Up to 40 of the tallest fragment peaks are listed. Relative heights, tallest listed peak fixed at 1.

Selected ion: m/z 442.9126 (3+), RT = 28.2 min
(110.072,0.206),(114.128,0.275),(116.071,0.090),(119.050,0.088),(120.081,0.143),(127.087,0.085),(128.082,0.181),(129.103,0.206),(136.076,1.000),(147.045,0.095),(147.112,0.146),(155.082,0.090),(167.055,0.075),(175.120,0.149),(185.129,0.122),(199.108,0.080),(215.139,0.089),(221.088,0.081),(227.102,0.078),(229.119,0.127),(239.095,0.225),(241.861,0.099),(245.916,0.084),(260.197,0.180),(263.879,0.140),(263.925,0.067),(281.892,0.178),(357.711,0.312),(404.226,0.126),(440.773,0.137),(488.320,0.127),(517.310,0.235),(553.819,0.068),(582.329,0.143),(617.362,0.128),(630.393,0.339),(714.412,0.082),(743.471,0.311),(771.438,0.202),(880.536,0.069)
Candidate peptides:
1. YGPEHLIIQTR (confidence 0.99)
Modifications: none | Chemical formula: C60H95N17O17 | Theoretical neutral mass: 1325.7092 Da | Mass error: +5.1 ppm | Intensity explained: 48% | Neutral mass: 1325.716 Da | Order not fixed by the main ion series: P3-E4, Q9-T10
Fragment matches:
(110.072,0.206) = imm H,(114.128,0.275) = ?,(116.071,0.090) = ?,(119.050,0.088) = ?,(120.081,0.143) = ?,(127.087,0.085) = int GP-28,(128.082,0.181) = ?,(129.103,0.206) = ?,(136.076,1.000) = imm Y,(147.045,0.095) = ?,(147.112,0.146) = ?,(155.082,0.090) = int GP,(167.055,0.075) = ?,(175.120,0.149) = y1,(185.129,0.122) = ?,(199.108,0.080) = int PE-28,(215.139,0.089) = ?,(221.088,0.081) = b2,(227.102,0.078) = int PE,(229.119,0.127) = ?,(239.095,0.225) = ?,(241.861,0.099) = ?,(245.916,0.084) = ?,(260.197,0.180) = ?,(263.879,0.140) = ?,(263.925,0.067) = ?,(281.892,0.178) = ?,(357.711,0.312) = ?,(404.226,0.126) = y3,(440.773,0.137) = y7^2,(488.320,0.127) = ?,(517.310,0.235) = y4,(553.819,0.068) = y9^2,(582.329,0.143) = y10^2,(617.362,0.128) = ?,(630.393,0.339) = y5,(714.412,0.082) = ?,(743.471,0.311) = y6,(771.438,0.202) = ?,(880.536,0.069) = y7

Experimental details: Proteins were proteolysed with trypsin. Spectra were recorded on Q Exactive using HCD fragmentation.